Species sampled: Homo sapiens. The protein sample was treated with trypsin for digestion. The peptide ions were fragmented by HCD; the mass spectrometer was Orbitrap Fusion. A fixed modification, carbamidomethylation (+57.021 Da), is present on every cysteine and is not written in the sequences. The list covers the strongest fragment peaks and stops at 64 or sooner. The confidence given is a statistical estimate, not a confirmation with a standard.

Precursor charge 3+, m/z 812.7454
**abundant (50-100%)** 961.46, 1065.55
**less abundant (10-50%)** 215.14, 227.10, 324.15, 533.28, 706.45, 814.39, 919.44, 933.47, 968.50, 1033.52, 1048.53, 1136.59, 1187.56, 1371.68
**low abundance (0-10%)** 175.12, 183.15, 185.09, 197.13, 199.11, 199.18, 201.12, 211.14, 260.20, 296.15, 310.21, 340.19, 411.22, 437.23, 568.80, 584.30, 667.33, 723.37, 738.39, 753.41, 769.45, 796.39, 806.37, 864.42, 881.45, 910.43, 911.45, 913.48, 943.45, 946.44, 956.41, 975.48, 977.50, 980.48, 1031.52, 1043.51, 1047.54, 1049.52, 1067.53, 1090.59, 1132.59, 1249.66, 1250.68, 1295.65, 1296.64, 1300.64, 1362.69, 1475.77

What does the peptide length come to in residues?
It contains 20 residues.

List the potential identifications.
HWLFTEFPELAPSQNQNHLK (confident)

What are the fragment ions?
185.09 → internal PS
199.11 → internal PE-CO
227.10 → internal PE
260.20 → y2+
296.15 → a2+
324.15 → b2+
340.19 → internal PEL
411.22 → internal PELA
437.23 → b3+
533.28 → y9++
568.80 → y10++
584.30 → b4+
667.33 → b5-H2O+
738.39 → y13++
753.41 → y6+
796.39 → b6-H2O+
814.39 → b6+
864.42 → y7-NH3+
881.45 → y7+
933.47 → a7+
943.45 → b7-H2O+
961.46 → b7+
968.50 → y8+
1047.54 → y9-H2O+
1048.53 → y9-NH3+
1065.55 → y9+
1136.59 → y10+
1187.56 → b9+
1249.66 → y11+
1300.64 → b10+
1371.68 → b11+
1475.77 → y13+

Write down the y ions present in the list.
y2, y6, y7, y8, y9, y10, y11 and y13.

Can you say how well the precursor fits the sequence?
Calc. m/z 812.7414, error +5.0 ppm.

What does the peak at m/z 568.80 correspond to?
m/z 568.80 represents y10++, namely the last 10 residues (APSQNQNHLK), charge 2+.

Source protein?
tRNA N(3)-cytidine methyltransferase METTL2A (METTL2A, Q96IZ6), residues 94 to 113 (other genes whose proteins hold it: 1).